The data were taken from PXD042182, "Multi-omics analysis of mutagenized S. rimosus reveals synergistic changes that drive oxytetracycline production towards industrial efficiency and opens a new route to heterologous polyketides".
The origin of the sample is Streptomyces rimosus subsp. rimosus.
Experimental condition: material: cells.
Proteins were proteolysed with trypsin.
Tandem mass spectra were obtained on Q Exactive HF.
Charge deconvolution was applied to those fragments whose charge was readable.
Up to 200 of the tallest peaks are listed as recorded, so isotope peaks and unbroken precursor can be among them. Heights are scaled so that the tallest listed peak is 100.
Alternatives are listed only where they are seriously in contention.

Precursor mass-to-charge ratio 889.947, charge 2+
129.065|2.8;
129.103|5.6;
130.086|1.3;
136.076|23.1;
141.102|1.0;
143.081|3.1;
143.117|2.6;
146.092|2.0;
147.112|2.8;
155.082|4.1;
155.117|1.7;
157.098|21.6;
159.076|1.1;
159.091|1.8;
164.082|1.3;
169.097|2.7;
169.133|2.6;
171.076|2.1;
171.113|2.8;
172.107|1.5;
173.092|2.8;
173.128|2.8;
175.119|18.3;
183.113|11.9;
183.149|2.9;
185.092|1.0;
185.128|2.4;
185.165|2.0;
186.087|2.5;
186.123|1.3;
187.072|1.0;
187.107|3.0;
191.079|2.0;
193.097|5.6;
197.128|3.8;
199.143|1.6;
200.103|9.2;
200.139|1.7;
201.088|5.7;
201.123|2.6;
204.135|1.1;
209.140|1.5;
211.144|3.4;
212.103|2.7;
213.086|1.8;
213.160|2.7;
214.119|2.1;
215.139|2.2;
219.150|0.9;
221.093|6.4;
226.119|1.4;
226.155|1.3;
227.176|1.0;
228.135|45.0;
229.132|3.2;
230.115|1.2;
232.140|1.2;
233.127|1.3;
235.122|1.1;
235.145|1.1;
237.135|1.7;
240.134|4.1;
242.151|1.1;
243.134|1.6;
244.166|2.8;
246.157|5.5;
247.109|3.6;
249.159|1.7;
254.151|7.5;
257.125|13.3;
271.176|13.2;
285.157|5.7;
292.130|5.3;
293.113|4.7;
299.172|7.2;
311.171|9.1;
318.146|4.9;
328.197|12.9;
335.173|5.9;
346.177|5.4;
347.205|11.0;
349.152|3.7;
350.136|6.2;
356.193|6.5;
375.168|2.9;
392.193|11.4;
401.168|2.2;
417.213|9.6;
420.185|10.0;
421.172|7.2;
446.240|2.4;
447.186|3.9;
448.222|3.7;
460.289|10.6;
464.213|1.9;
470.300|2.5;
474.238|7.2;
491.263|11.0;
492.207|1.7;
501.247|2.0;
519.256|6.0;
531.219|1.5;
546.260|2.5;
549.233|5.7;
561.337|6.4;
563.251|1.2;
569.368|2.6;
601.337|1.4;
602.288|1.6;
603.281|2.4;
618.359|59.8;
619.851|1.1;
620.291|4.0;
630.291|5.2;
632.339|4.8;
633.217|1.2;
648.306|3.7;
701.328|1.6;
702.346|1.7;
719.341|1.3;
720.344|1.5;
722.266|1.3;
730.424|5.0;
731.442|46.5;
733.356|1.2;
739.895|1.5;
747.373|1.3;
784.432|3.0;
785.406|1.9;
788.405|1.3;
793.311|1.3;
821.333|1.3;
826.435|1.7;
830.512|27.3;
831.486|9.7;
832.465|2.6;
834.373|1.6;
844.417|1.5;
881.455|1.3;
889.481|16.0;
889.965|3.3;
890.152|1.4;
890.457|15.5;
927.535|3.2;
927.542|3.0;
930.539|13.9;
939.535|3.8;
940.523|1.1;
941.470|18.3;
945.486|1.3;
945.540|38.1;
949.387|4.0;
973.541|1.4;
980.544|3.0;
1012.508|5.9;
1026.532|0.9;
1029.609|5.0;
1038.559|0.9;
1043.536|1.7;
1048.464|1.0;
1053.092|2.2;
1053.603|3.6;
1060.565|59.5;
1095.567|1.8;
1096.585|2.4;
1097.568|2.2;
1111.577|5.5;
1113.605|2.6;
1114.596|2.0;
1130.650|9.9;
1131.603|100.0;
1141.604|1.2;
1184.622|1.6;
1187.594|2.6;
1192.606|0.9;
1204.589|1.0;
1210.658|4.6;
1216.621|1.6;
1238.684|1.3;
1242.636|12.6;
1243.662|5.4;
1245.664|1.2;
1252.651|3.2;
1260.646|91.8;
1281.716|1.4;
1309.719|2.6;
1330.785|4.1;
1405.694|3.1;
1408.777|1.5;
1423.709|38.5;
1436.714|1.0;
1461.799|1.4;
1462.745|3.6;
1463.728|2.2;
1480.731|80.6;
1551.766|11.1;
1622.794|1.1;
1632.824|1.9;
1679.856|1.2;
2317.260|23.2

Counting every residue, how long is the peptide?
Length: 18 residues.

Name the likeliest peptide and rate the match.
1) VGAAGYEADDVIGTLTAR (0.99)

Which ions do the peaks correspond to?
1131.603 y11, 1260.646 y12, 1480.731 y14, 618.359 y6, 1060.565 y10, 731.442 y7, 228.135 b3, 1423.709 y13, 945.540 y9, 830.512 y8, 136.076 Imm-Y, 157.098 b2, 175.119 y1, 257.125 internal GAAG, 271.176 a4, 328.197 a5, 1242.636 y12-H2O, 1551.766 y15, 347.205 y3, 491.263 a6, 460.289 y4, 200.103 internal GAA, 299.172 b4, 421.172 internal AGYE, 356.193 b5, 221.093 internal GY, 561.337 y5, 350.136 internal GYE, 519.256 b6, 201.088 internal EA, 193.097 internal GY-CO, 129.103 a2, 246.157 y2, 292.130 internal AGY, 630.291 b7-H2O, 293.113 internal YE, 155.082 internal TA-H2O, 949.387 b10, 197.128 internal TL-H2O, 648.306 b7, 229.132 y2-NH3, 927.535 y9-H2O, 1405.694 y13-H2O, 143.081 internal AA, 171.113 internal IG, 129.065 internal GA, 173.092 internal TA, 213.160 internal VI, 143.117 internal IG-CO, 215.139 internal TL, 401.168 internal ADDV, 185.165 internal VI-CO, 501.247 b6-H2O, 200.139 a3, 1043.536 y10-NH3, 834.373 b9, 701.328 b8-H2O, 601.337 y6-NH3, 719.341 b8, 159.076 internal GT, 1622.794 y16, 1048.464 b11, 187.072 internal AD

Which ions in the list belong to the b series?
b2, b3, b4, b5, b6, b7, b8, b9, b10 and b11.

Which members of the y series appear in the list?
y1, y2, y3, y4, y5, y6, y7, y8, y9, y10, y11, y12, y13, y14, y15 and y16.